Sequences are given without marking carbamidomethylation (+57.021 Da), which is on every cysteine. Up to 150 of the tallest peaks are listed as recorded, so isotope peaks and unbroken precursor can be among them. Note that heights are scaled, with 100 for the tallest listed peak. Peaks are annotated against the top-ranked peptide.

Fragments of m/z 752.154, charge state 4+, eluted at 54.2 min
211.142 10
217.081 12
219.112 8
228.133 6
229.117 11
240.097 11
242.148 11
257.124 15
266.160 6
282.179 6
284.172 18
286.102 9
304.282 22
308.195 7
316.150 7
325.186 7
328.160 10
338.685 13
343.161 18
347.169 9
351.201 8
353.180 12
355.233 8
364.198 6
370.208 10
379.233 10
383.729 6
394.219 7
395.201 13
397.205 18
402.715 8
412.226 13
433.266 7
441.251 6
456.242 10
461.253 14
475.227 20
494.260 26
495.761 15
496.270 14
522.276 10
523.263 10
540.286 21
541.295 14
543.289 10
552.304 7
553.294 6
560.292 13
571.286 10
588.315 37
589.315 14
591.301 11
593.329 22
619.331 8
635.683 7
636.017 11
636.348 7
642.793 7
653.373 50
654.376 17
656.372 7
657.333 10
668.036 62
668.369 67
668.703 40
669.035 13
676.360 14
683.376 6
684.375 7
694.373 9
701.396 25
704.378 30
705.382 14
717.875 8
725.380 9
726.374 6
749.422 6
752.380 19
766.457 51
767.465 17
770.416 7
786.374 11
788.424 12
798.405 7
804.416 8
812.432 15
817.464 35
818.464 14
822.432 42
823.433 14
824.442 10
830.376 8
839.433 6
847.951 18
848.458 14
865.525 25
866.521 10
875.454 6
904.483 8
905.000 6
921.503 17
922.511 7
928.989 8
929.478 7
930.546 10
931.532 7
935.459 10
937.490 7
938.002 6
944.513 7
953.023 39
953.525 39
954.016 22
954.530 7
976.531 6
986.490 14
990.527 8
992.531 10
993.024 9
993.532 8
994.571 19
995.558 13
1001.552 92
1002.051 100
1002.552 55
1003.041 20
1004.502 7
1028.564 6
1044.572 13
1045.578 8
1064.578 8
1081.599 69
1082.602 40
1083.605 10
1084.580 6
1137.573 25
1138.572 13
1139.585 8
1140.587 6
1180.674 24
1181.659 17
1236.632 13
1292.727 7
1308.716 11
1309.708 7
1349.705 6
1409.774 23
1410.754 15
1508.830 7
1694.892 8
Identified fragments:
  284.172 y2 +HK
  412.226 y3 +Q
  540.286 y4 +Q
  653.373 y5 +L
  766.457 y6 +L
  383.729 y6 2+
  865.525 y7 +V
  433.266 y7 2+
  994.571 y8 +E
  1081.599 y9 +S
  1180.674 y10 +V
  394.219 y10 3+
  1308.716 y11 +Q
  1409.774 y12 +T
  1508.830 y13 +V
  812.432 y14 2+ +D
  1694.892 y15 +A
  847.951 y15 2+
  904.483 y16 2+ +L
  953.023 y17 2+ +P
  635.683 y17 3+
  1001.552 y18 2+ +P
  668.036 y18 3+
  219.112 b2 +FA
  347.169 b3 +Q
  475.227 b4 +Q
  588.315 b5 +L
  701.396 b6 +L
  788.424 b7 +S
  875.454 b8 +S
  1004.502 b9 +E
  266.160 y2-H2O
  395.201 y3-NH3
  522.276 y4-H2O
  523.263 y4-NH3
  749.422 y6-NH3
  1064.578 y9-NH3
  839.433 y15-NH3 2+
  944.513 y17-NH3 2+
  992.531 y18-H2O 2+
  571.286 b5-NH3
  683.376 b6-H2O
  684.375 b6-NH3
  770.416 b7-H2O
  986.490 b9-H2O
  211.142 internal-PL
  217.081 internal-SE
  228.133 internal-QV
  229.117 internal-EV
  242.148 internal-QL
  257.124 internal-QQ
  282.179 internal-PLA
  308.195 internal-PPL
  316.150 internal-DVT
  328.160 internal-AQQ
  355.233 internal-QLL
  370.208 internal-QQL
  379.233 internal-PPLA
  397.205 internal-PLAD
  494.260 internal-PPLAD
  593.329 internal-PPLADV
  589.315 b5 isotope
  636.017 y17 3+ isotope
  636.348 y17 3+ 2nd isotope
  654.376 y5 isotope
  668.369 y18 3+ isotope
  668.703 y18 3+ 2nd isotope
  669.035 y18 3+ 3rd isotope
  767.465 y6 isotope
  848.458 y15 2+ isotope
  866.521 y7 isotope
  953.525 y17 2+ isotope
  993.024 y18-H2O 2+ isotope
  993.532 y18-H2O 2+ 2nd isotope
  1002.051 y18 2+ isotope
  1002.552 y18 2+ 2nd isotope
  1082.602 y9 isotope
  1083.605 y9 2nd isotope
  1309.708 y11 isotope
Top candidate: FAQQLLSSEPPLADVTQVSEVLLQQHK (confident)
Modifications: none | Theoretical neutral mass: 3004.5870 Da | Backbone bonds with an ion: 24 of 26 | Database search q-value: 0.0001

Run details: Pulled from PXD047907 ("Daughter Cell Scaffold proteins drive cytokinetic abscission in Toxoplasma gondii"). Organism of origin: Toxoplasma gondii GT1. Proteolysis was carried out with trypsin. The spectra were recorded on Q Exactive.